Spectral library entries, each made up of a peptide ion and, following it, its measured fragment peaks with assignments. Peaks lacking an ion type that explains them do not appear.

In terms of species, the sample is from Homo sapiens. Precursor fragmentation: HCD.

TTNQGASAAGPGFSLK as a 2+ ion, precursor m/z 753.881
```
mz:120.080 ab:206 [immonium F]
mz:129.102 ab:565 [y1-H2O]
mz:130.086 ab:368 [y1-NH3]
mz:147.112 ab:499 [y1]
mz:155.081 ab:207 [internal GP]
mz:175.107 ab:173 [a2]
mz:185.091 ab:182 [b2-H2O]
mz:203.102 ab:326 [b2]
mz:216.097 ab:127 [internal TN]
mz:226.118 ab:278 [internal AGP]
mz:243.108 ab:471 [internal NQ]
mz:260.196 ab:124 [y2]
mz:300.129 ab:119 [internal NQG]
mz:347.227 ab:317 [y3]
mz:427.192 ab:115 [b4-H2O]
mz:445.203 ab:139 [b4]
mz:648.369 ab:384 [y6]
mz:705.391 ab:877 [y7]
mz:776.428 ab:609 [y8]
mz:847.463 ab:424 [y9]
mz:934.496 ab:850 [y10]
mz:1005.537 ab:281 [y11]
mz:1062.553 ab:1000 [y12]
mz:1173.580 ab:185 [y13-NH3]
mz:1190.606 ab:118 [y13]
```
P(correct): 99%

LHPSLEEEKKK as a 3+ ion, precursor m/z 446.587
```
mz:110.072 ab:402 [immonium H]
mz:129.103 ab:413 [y1-H2O]
mz:130.087 ab:92 [y1-NH3]
mz:147.113 ab:107 [y1]
mz:157.098 ab:137 [internal PS-CO]
mz:167.082 ab:96 [internal PS-H2O]
mz:185.093 ab:167 [internal PS]
mz:223.156 ab:303 [a2]
mz:251.151 ab:1000 [b2]
mz:257.198 ab:117 [y2-H2O]
mz:259.094 ab:54 [internal EE]
mz:275.209 ab:86 [y2]
mz:403.305 ab:76 [y3]
mz:427.221 ab:85 [internal PSLE]
mz:495.779 ab:64 [y8²⁺]
mz:532.349 ab:60 [y4]
mz:535.301 ab:140 [y9-H2O²⁺]
mz:544.306 ab:346 [y9²⁺]
mz:661.391 ab:105 [y5]
mz:685.307 ab:52 [internal PSLEEE]
mz:772.423 ab:57 [y6-H2O]
mz:790.434 ab:124 [y6]
mz:903.518 ab:152 [y7]
mz:990.551 ab:204 [y8]
```
P(correct): 99%

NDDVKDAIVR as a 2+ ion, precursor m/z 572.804
```
mz:158.093 ab:43 [y1-NH3]
mz:175.120 ab:464 [y1]
mz:185.131 ab:42 [internal AI]
mz:212.068 ab:48 [b2-H2O]
mz:213.052 ab:161 [b2-NH3]
mz:228.171 ab:49 [internal VK]
mz:230.078 ab:634 [b2]
mz:257.161 ab:63 [y2-NH3]
mz:274.190 ab:118 [y2]
mz:327.097 ab:119 [b3-H2O]
mz:328.080 ab:171 [b3-NH3]
mz:345.105 ab:598 [b3]
mz:351.222 ab:194 [y6²⁺]
mz:387.276 ab:109 [y3]
mz:400.756 ab:178 [y7²⁺]
mz:458.314 ab:861 [y4]
mz:515.783 ab:68 [y9²⁺]
mz:556.317 ab:53 [y5-NH3]
mz:563.805 ab:43 [parent-H2O²⁺]
mz:564.292 ab:184 [parent-NH3²⁺]
mz:701.433 ab:1000 [y6]
mz:800.501 ab:483 [y7]
mz:915.533 ab:262 [y8]
```
P(correct): 99%